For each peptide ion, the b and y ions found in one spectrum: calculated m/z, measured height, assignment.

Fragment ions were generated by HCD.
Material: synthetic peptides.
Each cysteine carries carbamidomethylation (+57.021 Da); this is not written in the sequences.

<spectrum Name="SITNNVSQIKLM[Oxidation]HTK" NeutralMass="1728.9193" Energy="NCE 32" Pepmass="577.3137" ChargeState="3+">
<mz_values>147.113 201.123 248.160 385.219 532.255 551.308 600.842 645.339 657.864 714.885 765.409 773.434 886.518 1014.576 1101.609</mz_values>
<intensity_values>0.17 0.39 0.12 0.09 0.04 0.19 0.14 0.11 0.29 0.23 1.00 0.12 0.11 0.04 0.24</intensity_values>
<ann>"y1+" "b2+" "y2+" "y3+" "y4+" "y9++" "y10++" "y5+" "y11++" "y12++" "y13++" "y6+" "y7+" "y8+" "y9+"</ann>
</spectrum>

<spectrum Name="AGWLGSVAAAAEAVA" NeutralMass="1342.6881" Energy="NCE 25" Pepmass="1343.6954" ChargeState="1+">
<mz_values>671.351 742.388 813.425 884.462 955.500 1084.542 1155.579 1254.648</mz_values>
<intensity_values>0.38 0.35 0.63 1.00 0.50 0.94 0.89 0.40</intensity_values>
<ann>"b7+" "b8+" "b9+" "b10+" "b11+" "b12+" "b13+" "b14+"</ann>
</spectrum>

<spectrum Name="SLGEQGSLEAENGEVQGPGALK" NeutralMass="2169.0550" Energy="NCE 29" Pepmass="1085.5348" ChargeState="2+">
<mz_values>147.113 201.123 260.197 387.187 485.308 515.246 542.330 572.267 659.299 670.388 769.457 772.384 828.415 892.445 898.499 901.426 955.521 972.463 1069.564 1198.606 1269.643 1398.686 1500.681 1511.770 1598.802 1655.823</mz_values>
<intensity_values>0.09 0.09 0.17 0.17 0.37 0.20 0.97 0.14 0.14 0.37 0.31 0.14 0.17 0.14 0.09 0.17 0.43 0.11 0.66 0.51 1.00 0.83 0.14 0.40 0.17 0.40</intensity_values>
<ann>"y1+" "b2+" "y2+" "b4+" "y5+" "b5+" "y6+" "b6+" "b7+" "y7+" "y8+" "b8+" "y17++" "y18++" "y9+" "b9+" "y10+" "b10+" "y11+" "y12+" "y13+" "y14+" "b15+" "y15+" "y16+" "y17+"</ann>
</spectrum>

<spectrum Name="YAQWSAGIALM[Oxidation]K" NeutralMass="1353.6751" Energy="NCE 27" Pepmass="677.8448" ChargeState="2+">
<mz_values>147.113 235.108 294.148 363.166 407.232 478.269 496.765 549.246 560.795 591.353 636.278 648.375 707.315 719.412 764.336 806.444 877.420 992.523 1120.582 1191.619</mz_values>
<intensity_values>0.07 0.28 0.21 0.64 0.16 0.38 0.02 0.16 0.18 0.05 0.07 0.45 0.03 0.41 0.02 0.96 0.02 1.00 0.15 0.08</intensity_values>
<ann>"y1+" "b2+" "y2+" "b3+" "y3+" "y4+" "y9++" "b4+" "y10++" "y5+" "b5+" "y6+" "b6+" "y7+" "b7+" "y8+" "b8+" "y9+" "y10+" "y11+"</ann>
</spectrum>

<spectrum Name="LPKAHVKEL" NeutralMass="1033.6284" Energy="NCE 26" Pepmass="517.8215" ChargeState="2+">
<mz_values>132.102 211.144 261.145 339.239 387.753 389.239 410.276 412.753 452.274 461.279 488.308 547.335 625.367 646.404 696.404 774.498 824.499 903.541 921.552</mz_values>
<intensity_values>0.02 0.07 0.06 0.04 0.08 0.11 0.05 0.21 0.48 1.00 0.06 0.07 0.08 0.13 0.12 0.17 0.18 0.02 0.15</intensity_values>
<ann>"y1+" "b2+" "y2+" "b3+" "b7++" "y3+" "b4+" "y7++" "b8++" "y8++" "y4+" "b5+" "y5+" "b6+" "y6+" "b7+" "y7+" "b8+" "y8+"</ann>
</spectrum>